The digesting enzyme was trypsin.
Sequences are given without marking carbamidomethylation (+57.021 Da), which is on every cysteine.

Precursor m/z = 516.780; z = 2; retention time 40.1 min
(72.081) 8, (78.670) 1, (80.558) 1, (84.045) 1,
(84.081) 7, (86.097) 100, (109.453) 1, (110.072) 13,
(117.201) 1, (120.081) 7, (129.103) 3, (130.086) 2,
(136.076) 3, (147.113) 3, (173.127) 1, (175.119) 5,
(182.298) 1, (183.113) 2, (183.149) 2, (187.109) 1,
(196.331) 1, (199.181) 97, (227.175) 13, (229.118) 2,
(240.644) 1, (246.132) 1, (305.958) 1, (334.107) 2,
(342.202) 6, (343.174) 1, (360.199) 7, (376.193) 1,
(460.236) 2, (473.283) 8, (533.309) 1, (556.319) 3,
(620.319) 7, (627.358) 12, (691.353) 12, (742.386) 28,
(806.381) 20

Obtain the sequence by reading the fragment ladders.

The precursor is at m/z 516.780, its charge is 2+, and its neutral mass is 1031.545 Da.

y ladder, starting at 19.018 for water plus a proton, read from the C-terminus:
y1 175.119: +156.101 = R
y3 360.199: +185.080 = possibly A + N, or G + Q (order not shown)
y4 473.283: +113.084 = L/I
y5 620.319: +147.036 = M(+15.99)
y6 691.353: +71.034 = A
y7 806.381: +115.028 = D
MH+ minus the last y ion: 226.17 = perhaps L/I + L/I

Take a proton (1.007) as the start and read the b series from the N-terminus:
b2 227.175: +226.168 = perhaps L/I + L/I
b3 342.202: +115.027 = D

Result: [gap 226.168]DAM(ox)L[gap 185.080]R, incomplete where a mass is shown. L stands for leucine or isoleucine, which have the same mass.

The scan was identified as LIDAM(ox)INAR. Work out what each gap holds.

LI weighs 226.168, for the gap of 226.168.
NA weighs 185.080, for the gap of 185.080.
Its calculated mass is 1031.543 Da, and the precursor gives 1031.545.

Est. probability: 0.99
What each peak is: y1 175.119; y3 360.199; y4 473.283; y5 620.319; y6 691.353; y7 806.381; y8 2+ 460.236; b2 227.175; b3 342.202; y3-NH3 343.174; y5-CH4SO 556.319; y6-CH4SO 627.358; y7-CH4SO 742.386; a2 199.181; internal ID 229.118; internal DAM(ox) 334.107; imm L/I 86.097